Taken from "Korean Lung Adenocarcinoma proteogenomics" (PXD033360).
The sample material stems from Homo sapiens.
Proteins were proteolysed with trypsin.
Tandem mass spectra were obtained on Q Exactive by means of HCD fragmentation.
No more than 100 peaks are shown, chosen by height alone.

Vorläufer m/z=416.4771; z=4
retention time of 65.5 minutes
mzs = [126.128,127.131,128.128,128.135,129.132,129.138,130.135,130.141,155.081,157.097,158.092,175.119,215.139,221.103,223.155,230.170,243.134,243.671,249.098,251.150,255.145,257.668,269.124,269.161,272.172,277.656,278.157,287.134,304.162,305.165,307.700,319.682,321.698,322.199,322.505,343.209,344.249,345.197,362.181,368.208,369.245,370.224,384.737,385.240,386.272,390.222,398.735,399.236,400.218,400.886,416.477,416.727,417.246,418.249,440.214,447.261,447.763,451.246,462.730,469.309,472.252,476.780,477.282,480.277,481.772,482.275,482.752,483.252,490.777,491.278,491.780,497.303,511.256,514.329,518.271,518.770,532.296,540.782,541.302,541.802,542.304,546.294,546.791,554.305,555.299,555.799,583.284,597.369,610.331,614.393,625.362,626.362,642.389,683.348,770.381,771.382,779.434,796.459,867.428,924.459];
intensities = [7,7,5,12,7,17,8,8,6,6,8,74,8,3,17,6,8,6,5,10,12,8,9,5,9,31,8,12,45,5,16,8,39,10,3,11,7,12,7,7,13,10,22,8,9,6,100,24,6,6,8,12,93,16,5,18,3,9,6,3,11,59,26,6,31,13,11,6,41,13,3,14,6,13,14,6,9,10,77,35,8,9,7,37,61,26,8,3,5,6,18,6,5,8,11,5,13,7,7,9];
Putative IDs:
* (tmt)-RQQPGPSEHIER (99%)
Modified residues: a TMT 6/10/11-plex tag on the N-terminus
Molecular formula: C67[13C]4H116N23[15N]O22
Error: -0.5 ppm
Share of listed intensity explained: 61%
Bond coverage: 10 of 11
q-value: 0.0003
Source protein: Vasodilator-stimulated phosphoprotein (VASP, P50552)
Residues: 143-154
Neutral mass: 1661.879 Da
Matched peaks:
* 126.128 = reporter
* 127.131 = reporter
* 128.128 = reporter
* 128.135 = reporter
* 129.132 = reporter
* 129.138 = reporter
* 130.135 = reporter
* 130.141 = reporter
* 155.081 = internal-PG
* 158.092 = y1-NH3
* 175.119 = y1
* 215.139 = internal-IE-CO
* 223.155 = internal-HI-CO
* 230.170 = intact tag
* 243.134 = internal-IE
* 251.150 = internal-HI
* 257.668 = b2++
* 277.656 = y4++
* 278.157 = y4++ 13C
* 287.134 = y2-NH3
* 304.162 = y2
* 305.165 = y2 13C
* 321.698 = b3++
* 322.199 = b3++ 13C
* 370.224 = b4++
* 386.272 = b1
* 390.222 = b5-NH3++
* 398.735 = b5++
* 399.236 = y3-H2O
* 400.218 = y3-NH3
* 416.477 = precursor++++
* 416.727 = precursor++++ 13C
* 447.261 = b6++
* 447.763 = b6++ 13C
* 462.730 = y8++
* 481.772 = b7-H2O++
* 482.275 = b7-H2O++ 13C
* 490.777 = b7++
* 491.278 = b7++ 13C
* 491.780 = b7++ 13C2
* 497.303 = b2-NH3
* 511.256 = y9++
* 514.329 = b2
* 546.294 = b8-H2O++
* 546.791 = b8-H2O++ 13C
* 554.305 = y4
* 555.299 = b8++
* 555.799 = b8++ 13C
* 614.393 = a3
* 625.362 = b3-NH3
* 626.362 = b3-NH3 13C
* 642.389 = b3
* 683.348 = y5
* 770.381 = y6
* 771.382 = y6 13C
* 779.434 = b5-NH3
* 796.459 = b5
* 867.428 = y7
* 924.459 = y8